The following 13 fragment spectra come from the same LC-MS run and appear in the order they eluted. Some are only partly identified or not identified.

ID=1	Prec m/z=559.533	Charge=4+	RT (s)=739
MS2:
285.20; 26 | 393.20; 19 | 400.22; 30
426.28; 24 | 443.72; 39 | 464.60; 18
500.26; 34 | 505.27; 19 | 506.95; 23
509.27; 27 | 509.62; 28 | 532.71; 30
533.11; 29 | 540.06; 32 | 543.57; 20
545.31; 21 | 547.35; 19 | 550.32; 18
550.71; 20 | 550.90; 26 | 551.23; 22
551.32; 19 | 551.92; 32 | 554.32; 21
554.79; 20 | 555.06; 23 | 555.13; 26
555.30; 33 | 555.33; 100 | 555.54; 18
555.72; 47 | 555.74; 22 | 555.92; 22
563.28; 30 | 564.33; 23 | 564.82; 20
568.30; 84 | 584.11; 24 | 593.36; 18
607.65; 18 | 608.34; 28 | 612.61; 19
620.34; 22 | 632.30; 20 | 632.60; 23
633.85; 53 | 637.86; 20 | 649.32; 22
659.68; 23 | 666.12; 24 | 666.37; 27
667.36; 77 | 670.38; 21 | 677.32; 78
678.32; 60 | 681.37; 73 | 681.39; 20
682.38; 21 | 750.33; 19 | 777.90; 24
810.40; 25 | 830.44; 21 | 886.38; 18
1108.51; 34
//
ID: RQDYNPKPKPSNEITREY - 0.99
Share of listed intensity explained: 33%
From protein: Cordon-bleu protein-like 1 (COBLL1, Q53SF7)
Residues: 708-725
Ion assignments: b2 (285.20), b3 (400.22), b8^2 (500.26), b4-H2O (545.31), y4-H2O (550.32), y4-NH3 (551.23), y9^2 (554.79), b4 (563.28), y4 (568.30), a5 (649.32), y11^2 (667.36), b5 (677.32), y5 (681.37), b13^2 (777.90), y6 (810.40), y9 (1108.51)

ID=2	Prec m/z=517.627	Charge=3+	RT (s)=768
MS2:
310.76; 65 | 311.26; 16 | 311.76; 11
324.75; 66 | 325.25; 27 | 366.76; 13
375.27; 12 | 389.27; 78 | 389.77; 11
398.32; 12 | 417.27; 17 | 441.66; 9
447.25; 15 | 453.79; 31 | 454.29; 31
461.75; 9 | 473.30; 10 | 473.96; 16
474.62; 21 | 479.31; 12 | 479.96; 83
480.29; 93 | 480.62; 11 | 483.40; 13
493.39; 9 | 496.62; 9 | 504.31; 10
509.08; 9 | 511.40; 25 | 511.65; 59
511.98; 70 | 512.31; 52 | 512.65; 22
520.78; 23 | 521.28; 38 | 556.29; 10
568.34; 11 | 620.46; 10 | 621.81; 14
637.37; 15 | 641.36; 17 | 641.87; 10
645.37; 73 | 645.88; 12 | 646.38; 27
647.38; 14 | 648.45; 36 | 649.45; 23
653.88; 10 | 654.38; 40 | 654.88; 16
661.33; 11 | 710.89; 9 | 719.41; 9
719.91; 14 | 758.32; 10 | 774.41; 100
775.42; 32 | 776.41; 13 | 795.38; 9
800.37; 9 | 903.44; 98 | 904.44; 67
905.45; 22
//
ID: LRKIHEEEVREL - 0.99
Share of listed intensity explained: 51%
From protein: Glial fibrillary acidic protein (GFAP, P14136)
Residues: 200-211
Ion assignments: b5^2 (324.75), b6^2 (389.27), b3 (398.32), y3 (417.27), b7^2 (453.79), y11^3 (480.29), a4 (483.40), b4-H2O (493.39), b4 (511.40), precursor-H2O^3 (511.98), y8^2 (520.78), a5 (620.46), y10^2 (641.36), y5 (645.37), b10^2 (645.88), b5 (648.45), y11^2 (719.41), y6 (774.41), y6 isotope (775.42), y7 (903.44), y7 isotope (904.44)

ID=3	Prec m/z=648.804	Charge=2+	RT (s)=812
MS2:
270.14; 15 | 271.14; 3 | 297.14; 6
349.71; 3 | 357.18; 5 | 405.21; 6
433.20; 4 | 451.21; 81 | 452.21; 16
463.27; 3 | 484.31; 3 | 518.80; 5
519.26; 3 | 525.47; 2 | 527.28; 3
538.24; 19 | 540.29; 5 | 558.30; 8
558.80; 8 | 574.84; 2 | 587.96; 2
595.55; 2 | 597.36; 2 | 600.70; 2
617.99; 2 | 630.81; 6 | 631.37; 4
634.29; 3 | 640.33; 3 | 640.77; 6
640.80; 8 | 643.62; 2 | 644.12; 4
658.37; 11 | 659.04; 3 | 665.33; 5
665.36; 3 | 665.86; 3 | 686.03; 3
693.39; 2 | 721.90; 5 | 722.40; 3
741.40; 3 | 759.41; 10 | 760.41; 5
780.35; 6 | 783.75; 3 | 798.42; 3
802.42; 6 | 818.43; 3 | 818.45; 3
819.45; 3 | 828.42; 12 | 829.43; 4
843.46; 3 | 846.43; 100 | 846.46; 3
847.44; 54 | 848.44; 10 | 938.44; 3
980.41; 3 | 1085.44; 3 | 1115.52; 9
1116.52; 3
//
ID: LVRDSSTSPGDY - 0.98
Share of listed intensity explained: 55%
From protein: Adapter molecule crk (CRK, P46108)
Residues: 36-47
Ion assignments: y2 (297.14), y4-H2O (433.20), y4 (451.21), y4 isotope (452.21), b4 (484.31), y5 (538.24), b11^2 (558.30), b6 (658.37), b7-H2O (741.40), b7 (759.41), b7 isotope (760.41), a8 (818.43), b8-H2O (828.42), b8 (846.43), b11 (1115.52), b11 isotope (1116.52)

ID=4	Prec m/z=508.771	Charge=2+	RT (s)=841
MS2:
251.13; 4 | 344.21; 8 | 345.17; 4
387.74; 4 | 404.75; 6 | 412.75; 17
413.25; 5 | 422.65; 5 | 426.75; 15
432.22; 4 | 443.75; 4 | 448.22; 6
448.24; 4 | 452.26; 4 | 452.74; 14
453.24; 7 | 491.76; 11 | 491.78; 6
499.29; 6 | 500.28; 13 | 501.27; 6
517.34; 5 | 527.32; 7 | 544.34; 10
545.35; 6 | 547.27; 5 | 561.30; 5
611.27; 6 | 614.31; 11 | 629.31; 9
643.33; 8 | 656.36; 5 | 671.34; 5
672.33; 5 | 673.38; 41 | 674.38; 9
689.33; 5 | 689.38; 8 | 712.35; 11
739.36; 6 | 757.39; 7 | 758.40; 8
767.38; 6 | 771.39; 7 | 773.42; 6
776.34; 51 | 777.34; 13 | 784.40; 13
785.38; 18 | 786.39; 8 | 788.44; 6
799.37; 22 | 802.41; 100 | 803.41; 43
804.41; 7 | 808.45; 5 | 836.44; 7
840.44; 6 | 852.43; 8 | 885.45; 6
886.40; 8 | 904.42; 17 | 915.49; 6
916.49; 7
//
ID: TLEERQQL - 0.90 or TLEERQLQ - 0.10
Share of listed intensity explained: 43%
From protein: NADP-dependent malic enzyme (ME1, P48163)
Residues: 31-38
Ion assignments (best match): b3 (344.21), y4-NH3 (527.32), y4 (544.34), b5-H2O (611.27), b5 (629.31), y5-NH3 (656.36), y5 (673.38), y5 isotope (674.38), b6-H2O (739.36), b6 (757.39), y6-H2O (784.40), y6-NH3 (785.38), y6-NH3 isotope (786.39), y6 (802.41), y6 isotope (803.41), b7 (885.45), y7 (915.49)

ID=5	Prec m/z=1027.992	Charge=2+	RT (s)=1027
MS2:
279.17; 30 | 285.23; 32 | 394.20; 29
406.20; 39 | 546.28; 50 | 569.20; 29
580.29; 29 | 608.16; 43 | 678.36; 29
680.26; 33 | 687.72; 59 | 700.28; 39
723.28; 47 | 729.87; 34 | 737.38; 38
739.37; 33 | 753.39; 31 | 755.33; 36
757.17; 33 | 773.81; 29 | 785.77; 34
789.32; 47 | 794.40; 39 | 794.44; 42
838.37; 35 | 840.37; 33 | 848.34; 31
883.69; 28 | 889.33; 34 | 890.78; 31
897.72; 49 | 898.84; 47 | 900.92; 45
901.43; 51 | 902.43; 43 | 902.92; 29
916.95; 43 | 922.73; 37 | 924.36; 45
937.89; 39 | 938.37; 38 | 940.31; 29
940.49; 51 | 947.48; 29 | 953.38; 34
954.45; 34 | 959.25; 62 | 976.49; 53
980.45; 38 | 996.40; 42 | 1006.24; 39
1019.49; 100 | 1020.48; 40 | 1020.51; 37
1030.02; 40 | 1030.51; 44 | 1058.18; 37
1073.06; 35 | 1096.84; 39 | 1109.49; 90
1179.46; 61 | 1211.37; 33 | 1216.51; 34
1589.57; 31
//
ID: no peptide assigned

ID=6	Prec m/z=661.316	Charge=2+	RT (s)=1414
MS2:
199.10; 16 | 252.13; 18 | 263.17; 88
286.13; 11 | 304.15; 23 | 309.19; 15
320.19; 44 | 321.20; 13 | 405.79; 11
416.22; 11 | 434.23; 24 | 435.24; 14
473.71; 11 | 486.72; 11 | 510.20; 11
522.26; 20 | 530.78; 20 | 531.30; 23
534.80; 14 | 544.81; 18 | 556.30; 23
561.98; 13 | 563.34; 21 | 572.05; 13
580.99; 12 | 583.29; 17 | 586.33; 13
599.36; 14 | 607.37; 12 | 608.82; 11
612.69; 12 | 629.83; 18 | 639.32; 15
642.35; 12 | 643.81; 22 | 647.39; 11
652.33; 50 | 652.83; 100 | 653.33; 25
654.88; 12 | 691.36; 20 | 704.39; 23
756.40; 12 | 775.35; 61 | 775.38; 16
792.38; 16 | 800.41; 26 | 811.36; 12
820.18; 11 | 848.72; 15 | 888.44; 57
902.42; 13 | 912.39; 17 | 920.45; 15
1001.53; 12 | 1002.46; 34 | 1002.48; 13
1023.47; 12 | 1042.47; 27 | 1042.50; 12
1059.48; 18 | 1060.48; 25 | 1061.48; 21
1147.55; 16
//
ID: SSEVKEDLNGPF - 0.99
Share of listed intensity explained: 39%
From protein: Serine/arginine repetitive matrix protein 2 (SRRM2, Q9UQ35)
Residues: 1348-1359
Ion assignments: y2 (263.17), b3-H2O (286.13), b3 (304.15), y3 (320.19), y4-H2O (416.22), y4 (434.23), b5 (531.30), b6-H2O (642.35), precursor-H2O^2 (652.33), b7 (775.35), b8 (888.44), y8-NH3 (902.42), y9-NH3 (1001.53), b9 (1002.46), b10-NH3 (1042.47), b10 (1059.48), y10 (1147.55)

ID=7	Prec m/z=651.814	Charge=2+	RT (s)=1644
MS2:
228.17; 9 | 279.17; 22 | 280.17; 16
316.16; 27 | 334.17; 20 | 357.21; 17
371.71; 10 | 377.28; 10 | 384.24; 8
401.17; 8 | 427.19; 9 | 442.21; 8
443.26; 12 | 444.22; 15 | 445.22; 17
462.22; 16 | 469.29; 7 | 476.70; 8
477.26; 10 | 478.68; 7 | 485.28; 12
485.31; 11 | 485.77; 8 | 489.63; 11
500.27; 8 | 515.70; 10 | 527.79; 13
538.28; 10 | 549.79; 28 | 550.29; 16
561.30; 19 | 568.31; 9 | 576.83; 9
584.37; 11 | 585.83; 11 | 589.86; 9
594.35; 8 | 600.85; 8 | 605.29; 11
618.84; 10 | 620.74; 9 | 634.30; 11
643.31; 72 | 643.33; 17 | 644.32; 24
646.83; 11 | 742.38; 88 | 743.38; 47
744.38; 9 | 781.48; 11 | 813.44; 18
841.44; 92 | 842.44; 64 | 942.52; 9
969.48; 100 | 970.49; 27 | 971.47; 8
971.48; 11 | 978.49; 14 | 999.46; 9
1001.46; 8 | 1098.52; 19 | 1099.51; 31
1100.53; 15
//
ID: WRGQDVVQEW - 0.95
Share of listed intensity explained: 54%
From protein: Microtubule-associated protein 1A (MAP1A, P78559)
Residues: 1641-1650
Ion assignments: y2-H2O (316.16), y2 (334.17), y3-H2O (444.22), y3-NH3 (445.22), y3 (462.22), a4 (500.27), b9^2 or y9-H2O^2 (549.79), y4 (561.30), b6 (742.38), b6 isotope (743.38), a7 (813.44), b7 (841.44), b7 isotope (842.44), b8 (969.48), b8 isotope (970.49), b9 (1098.52), y9-NH3 (1099.51), y9-NH3 isotope (1100.53)

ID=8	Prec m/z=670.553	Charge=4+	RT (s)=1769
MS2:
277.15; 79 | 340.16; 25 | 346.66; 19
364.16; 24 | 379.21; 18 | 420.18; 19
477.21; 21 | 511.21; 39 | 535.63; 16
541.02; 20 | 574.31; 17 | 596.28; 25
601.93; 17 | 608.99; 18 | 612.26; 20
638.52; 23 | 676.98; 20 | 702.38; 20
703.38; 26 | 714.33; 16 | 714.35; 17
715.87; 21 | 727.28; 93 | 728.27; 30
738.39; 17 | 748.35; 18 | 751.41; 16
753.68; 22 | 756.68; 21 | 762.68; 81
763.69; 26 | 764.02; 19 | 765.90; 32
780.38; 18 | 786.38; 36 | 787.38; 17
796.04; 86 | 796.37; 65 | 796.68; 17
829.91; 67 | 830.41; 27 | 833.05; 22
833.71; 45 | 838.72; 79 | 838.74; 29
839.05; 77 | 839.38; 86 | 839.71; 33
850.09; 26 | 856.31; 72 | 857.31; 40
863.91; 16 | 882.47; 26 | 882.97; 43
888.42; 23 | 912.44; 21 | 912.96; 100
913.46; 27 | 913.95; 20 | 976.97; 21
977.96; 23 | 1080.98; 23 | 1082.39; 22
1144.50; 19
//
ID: SHDGNTDEPEWVKTEREQFVEF - 0.99
Share of listed intensity explained: 31%
From protein: Calumenin (CALU, O43852)
Residues: 219-240
Ion assignments: b3 (340.16), b7^2 (364.16), b4-H2O (379.21), b9^2 (477.21), b5 (511.21), y14^3 (608.99), b6 (612.26), b7 (727.28), b7 isotope (728.27), b13^2 (748.35), y6-H2O (780.38), b20^3 (796.04), b21^3 (839.05), b8 (856.31), b8 isotope (857.31), y14^2 (912.44), y15^2 (976.97), b10 (1082.39)

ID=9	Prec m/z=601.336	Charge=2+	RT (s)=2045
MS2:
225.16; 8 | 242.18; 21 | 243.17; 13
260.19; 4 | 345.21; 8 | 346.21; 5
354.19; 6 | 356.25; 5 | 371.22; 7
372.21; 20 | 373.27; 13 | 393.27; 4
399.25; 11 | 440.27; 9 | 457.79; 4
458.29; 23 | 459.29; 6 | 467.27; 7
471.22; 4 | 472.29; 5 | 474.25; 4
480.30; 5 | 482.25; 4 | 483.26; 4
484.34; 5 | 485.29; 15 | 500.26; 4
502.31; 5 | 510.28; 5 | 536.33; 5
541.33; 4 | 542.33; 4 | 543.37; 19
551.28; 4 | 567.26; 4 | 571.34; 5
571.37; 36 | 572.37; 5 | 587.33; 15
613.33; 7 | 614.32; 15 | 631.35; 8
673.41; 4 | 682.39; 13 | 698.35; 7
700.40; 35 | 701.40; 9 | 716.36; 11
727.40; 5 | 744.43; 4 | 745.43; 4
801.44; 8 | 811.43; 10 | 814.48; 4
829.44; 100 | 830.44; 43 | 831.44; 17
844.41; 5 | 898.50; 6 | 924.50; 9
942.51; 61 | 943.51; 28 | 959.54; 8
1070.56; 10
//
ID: SKEILEELQL - 0.99
Share of listed intensity explained: 70%
From protein: Recoverin (RCVRN, P35243)
Residues: 10-19
Ion assignments: y2-H2O (242.18), y2 (260.19), b3 (345.21), y3-NH3 (356.25), y3 (373.27), b4-H2O (440.27), b4 (458.29), b4 isotope (459.29), y4-H2O (484.34), y4-NH3 (485.29), y4 (502.31), a5 (543.37), b5 (571.37), b5 isotope (572.37), y5-H2O (613.33), y5-NH3 (614.32), y5 (631.35), b6-H2O (682.39), b6 (700.40), b6 isotope (701.40), y6-NH3 (727.40), y6 (744.43), a7 (801.44), b7-H2O (811.43), b7 (829.44), b7 isotope (830.44), b8-H2O (924.50), b8 (942.51), b8 isotope (943.51), b9 (1070.56)

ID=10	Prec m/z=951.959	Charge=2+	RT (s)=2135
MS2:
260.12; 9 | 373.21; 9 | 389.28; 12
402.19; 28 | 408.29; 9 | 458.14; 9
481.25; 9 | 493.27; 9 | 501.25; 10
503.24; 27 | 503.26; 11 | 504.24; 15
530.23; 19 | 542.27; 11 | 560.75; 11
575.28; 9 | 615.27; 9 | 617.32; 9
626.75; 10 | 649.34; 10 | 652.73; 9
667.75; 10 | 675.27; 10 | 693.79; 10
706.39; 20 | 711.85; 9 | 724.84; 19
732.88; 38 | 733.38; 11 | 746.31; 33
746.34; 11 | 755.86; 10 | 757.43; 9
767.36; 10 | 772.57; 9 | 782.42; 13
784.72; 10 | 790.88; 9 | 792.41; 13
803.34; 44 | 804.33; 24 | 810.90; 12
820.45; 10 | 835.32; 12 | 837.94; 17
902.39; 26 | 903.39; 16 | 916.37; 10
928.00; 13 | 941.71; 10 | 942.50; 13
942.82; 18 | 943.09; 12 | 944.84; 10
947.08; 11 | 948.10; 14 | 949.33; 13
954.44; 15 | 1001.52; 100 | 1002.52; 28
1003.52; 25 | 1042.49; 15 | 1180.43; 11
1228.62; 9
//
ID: [Acetyl]-MEVTGDAGVPESGEIRTL - 0.90
Share of listed intensity explained: 41%
From protein: DNA fragmentation factor subunit alpha (DFFA, O00273)
Residues: 1-18
Ion assignments: y3 (389.28), b3 (402.19), y9^2 (501.25), b4 (503.24), b5-H2O (542.27), b6 (675.27), b7 (746.31), y7-H2O (757.43), b8 (803.34), b8 isotope (804.33), b9 (902.39), b9 isotope (903.39), precursor-H2O^2 (942.82), y9 (1001.52), y9 isotope (1002.52), y12 (1228.62)

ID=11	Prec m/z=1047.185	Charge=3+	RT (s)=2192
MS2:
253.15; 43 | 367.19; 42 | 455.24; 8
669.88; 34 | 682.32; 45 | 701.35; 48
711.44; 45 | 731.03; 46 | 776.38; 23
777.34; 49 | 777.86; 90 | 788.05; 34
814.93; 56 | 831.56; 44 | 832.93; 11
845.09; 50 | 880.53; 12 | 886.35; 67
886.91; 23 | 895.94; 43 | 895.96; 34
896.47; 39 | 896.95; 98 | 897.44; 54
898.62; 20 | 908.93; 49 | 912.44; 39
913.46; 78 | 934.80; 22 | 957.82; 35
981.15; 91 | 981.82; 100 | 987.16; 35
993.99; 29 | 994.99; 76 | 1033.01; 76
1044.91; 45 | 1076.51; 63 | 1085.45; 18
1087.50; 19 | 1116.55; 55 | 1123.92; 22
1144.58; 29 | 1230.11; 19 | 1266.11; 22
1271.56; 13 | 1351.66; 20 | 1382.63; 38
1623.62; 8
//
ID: none found

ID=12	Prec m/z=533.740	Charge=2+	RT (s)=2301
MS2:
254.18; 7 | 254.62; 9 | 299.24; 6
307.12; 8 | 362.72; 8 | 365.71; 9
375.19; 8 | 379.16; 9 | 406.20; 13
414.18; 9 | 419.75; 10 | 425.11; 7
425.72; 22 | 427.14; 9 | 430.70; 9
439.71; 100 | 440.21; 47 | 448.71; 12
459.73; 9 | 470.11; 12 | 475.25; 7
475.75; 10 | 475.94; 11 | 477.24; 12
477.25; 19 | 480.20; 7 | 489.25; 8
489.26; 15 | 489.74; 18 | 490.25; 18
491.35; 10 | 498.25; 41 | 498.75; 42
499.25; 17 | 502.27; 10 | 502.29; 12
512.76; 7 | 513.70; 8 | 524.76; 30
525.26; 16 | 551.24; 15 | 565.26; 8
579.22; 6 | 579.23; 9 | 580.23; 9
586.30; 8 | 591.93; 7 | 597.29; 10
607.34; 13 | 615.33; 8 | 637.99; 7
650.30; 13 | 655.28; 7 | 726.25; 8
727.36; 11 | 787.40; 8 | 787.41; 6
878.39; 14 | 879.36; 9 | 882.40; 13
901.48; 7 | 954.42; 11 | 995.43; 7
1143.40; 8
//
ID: unknown

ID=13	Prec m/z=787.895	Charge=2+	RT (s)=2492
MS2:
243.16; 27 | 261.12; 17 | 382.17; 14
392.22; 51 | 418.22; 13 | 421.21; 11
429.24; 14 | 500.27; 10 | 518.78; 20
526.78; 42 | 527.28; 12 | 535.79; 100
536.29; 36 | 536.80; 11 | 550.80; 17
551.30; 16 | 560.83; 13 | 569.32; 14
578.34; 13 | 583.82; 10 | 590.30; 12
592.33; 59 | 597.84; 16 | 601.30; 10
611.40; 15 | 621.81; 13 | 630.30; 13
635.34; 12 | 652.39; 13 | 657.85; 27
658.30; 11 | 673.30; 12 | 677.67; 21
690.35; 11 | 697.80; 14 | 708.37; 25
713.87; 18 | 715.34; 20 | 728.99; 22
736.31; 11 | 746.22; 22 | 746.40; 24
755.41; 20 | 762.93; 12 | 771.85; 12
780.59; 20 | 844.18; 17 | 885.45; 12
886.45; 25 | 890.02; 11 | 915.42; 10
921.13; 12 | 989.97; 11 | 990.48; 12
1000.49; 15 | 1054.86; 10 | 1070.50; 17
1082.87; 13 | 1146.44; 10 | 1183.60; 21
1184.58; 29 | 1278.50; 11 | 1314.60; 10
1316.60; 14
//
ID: KNNSNDIVNAIMEL - 0.98
Share of listed intensity explained: 33%
Ion assignments: b2 (243.16), y2 (261.12), y3 (392.22), b10-H2O^2 (526.78), b10^2 (535.79), b11^2 (592.33), b6 (673.30), y6 (690.35), b8 (885.45), y9-NH3 (1000.49), b10 (1070.50), b11 (1183.60), b12 (1314.60)

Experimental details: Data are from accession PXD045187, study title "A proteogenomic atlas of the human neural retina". In terms of species, the sample is from Homo sapiens. Experimental condition: material: neural retina; clinical group: healthy (no visual impairment). Digestion protease: chymotrypsin. MS instrument: timsTOF Pro 2. Expect fragment mass errors of up to 0.5 m/z.